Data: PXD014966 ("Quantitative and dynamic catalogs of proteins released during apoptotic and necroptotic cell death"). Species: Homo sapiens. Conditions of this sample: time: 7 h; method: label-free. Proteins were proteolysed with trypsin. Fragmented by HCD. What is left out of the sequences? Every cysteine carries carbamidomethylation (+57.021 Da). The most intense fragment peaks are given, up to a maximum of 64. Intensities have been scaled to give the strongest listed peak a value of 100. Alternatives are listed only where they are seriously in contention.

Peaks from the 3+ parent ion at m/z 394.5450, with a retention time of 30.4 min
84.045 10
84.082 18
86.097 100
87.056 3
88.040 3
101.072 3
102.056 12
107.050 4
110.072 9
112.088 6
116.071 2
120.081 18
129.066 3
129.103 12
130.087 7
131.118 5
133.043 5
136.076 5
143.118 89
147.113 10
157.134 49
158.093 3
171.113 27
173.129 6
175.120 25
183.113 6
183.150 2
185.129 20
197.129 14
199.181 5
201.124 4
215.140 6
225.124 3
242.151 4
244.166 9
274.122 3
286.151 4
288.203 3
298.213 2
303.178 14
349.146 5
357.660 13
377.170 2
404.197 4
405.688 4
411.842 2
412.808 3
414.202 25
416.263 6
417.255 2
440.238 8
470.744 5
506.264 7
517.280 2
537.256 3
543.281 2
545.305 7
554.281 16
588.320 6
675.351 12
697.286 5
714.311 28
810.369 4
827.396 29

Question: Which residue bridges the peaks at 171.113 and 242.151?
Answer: Between the peaks lies a gap of 71.038, matching alanine (A), for which the residue mass is 71.037.

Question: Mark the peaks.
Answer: {"y1 +R": 175.120, "y2 +Q": 303.178, "y3 +H": 440.238, "y4 +N": 554.281, "y5 +C": 714.311, "y5++": 357.660, "y6 +L": 827.396, "y6++": 414.202, "y7++ +I": 470.744, "y8++ +A": 506.264, "b2 +AV": 171.113, "b3 +A": 242.151, "y1-NH3": 158.093, "y2-NH3": 286.151, "y4-NH3": 537.256, "y5-NH3": 697.286, "y5-NH3++": 349.146, "y6-NH3": 810.369, "y6-NH3++": 405.688, "a2": 143.118, "internal AI-CO": 157.134, "internal AI": 185.129, "internal LC": 274.122, "internal AIL": 298.213, "immonium Q-NH3": 84.045, "immonium L/I": 86.097, "immonium N": 87.056, "immonium Q": 101.072, "immonium H": 110.072, "immonium R-NH3": 112.088, "immonium C(cam)": 133.043}

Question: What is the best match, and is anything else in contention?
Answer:
1. AVAILCNHQR (confidence 99%)

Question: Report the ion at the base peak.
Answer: m/z 86.097 represents immonium L/I, namely the immonium ion of leucine or isoleucine.